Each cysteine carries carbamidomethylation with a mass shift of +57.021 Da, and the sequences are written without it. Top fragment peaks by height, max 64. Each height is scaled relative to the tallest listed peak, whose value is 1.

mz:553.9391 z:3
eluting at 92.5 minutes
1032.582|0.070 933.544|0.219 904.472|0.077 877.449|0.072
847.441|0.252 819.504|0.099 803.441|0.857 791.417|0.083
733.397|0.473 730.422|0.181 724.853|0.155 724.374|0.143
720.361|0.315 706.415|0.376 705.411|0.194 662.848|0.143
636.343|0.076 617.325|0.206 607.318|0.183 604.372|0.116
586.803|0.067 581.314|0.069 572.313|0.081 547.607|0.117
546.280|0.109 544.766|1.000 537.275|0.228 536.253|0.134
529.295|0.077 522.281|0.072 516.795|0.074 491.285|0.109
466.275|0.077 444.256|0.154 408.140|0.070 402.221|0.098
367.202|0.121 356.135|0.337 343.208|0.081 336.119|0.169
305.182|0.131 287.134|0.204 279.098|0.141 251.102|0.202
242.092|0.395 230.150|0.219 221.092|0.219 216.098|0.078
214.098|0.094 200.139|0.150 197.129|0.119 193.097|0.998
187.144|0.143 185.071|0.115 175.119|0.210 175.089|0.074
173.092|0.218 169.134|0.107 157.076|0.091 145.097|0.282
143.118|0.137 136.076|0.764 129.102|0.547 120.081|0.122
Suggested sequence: GYDYETKPVYTAPR, probability 99%
Molecular formula: C76H110N18O24
Theoretical neutral mass: 1658.7940 Da
Mass error: +0.9 ppm
Backbone bonds with an ion: 10 of 13
Fragment matches: {"Y immonium": 136.076, "y(1)": 175.119, "a(2)": 193.097, "b(2)": 221.092, "b(3)": 336.119, "y(3)": 343.208, "y(7) 2+": 402.221, "internal DYE": 408.140, "y(4)": 444.256, "y(8) 2+": 466.275, "y(9) 2+": 516.795, "y(10)-H2O 2+": 572.313, "y(10) 2+": 581.314, "y(5)": 607.318, "y(11) 2+": 662.848, "y(12) 2+": 720.361, "y(7)": 803.441, "y(9)": 1032.582}

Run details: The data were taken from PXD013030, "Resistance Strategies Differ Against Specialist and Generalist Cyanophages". Recorded for this sample: organism: Synechococcus; treatment: cyanophage infection. Peptides were produced with trypsin as the protease. Note that the data were acquired on Q Exactive with HCD fragmentation.